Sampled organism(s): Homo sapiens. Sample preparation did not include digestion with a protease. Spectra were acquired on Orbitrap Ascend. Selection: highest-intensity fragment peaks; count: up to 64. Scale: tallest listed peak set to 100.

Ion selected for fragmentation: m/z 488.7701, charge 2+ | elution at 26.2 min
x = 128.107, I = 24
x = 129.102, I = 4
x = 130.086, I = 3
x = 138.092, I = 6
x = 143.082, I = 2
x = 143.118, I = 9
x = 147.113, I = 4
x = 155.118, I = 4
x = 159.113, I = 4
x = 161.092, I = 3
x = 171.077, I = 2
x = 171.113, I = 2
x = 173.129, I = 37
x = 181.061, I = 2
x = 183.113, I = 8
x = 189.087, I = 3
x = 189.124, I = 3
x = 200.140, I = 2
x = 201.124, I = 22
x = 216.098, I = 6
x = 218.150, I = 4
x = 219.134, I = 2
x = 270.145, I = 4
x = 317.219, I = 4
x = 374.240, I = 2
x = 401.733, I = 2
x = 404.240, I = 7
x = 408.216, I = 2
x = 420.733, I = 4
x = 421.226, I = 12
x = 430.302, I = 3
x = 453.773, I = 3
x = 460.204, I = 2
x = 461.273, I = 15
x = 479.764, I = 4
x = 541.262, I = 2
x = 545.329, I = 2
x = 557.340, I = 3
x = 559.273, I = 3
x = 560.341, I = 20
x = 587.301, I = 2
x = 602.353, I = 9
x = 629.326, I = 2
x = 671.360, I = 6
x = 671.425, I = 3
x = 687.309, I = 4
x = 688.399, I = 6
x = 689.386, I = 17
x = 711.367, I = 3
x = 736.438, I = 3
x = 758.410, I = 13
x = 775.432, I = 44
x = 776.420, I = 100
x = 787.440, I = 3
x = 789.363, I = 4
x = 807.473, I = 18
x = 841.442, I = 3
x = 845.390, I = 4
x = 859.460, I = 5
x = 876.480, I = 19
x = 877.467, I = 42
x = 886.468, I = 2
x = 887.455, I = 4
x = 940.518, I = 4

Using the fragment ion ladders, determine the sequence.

With a charge of 2+, the precursor at m/z 488.7701 amounts to 975.526 Da as a neutral molecule.

We read the y series from the C-terminus, starting from water plus a proton (19.018):
y1 147.113: +128.095 = K
y2 218.150: +71.037 = A
y3 317.219: +99.069 = V
y4 430.302: +113.083 = L/I
y5 545.329: +115.027 = D
y6 602.353: +57.024 = G
y7 689.386: +87.033 = S
y8 776.420: +87.034 = S
y9 877.467: +101.047 = T
Subtract the last y ion from the whole peptide (MH+): 99.07 = V

Match: VTSSGDLVAK, calculated mass 975.524 Da. The mass differences alone cannot distinguish L from I.

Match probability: 99%
Interpreted peaks:
129.102  y1-H2O
130.086  y1-NH3
143.118  internal VA-CO
147.113  y1
161.092  internal TS-CO
171.077  internal TS-H2O
171.113  internal VA
173.129  a2
183.113  b2-H2O
189.087  internal TS
200.140  y2-H2O
201.124  b2
218.150  y2
270.145  b3-H2O
317.219  y3
430.302  y4
479.764  p-H2O(2+)
545.329  y5
602.353  y6
689.386  y7
758.410  y8-H2O
776.420  y8
859.460  y9-H2O
877.467  y9
Likely also present: VTSQVSNLK/2 at m/z 488.28, with y3 374.240, y4 461.273, y5 560.341, y6 688.399, y7 775.432, y8 876.480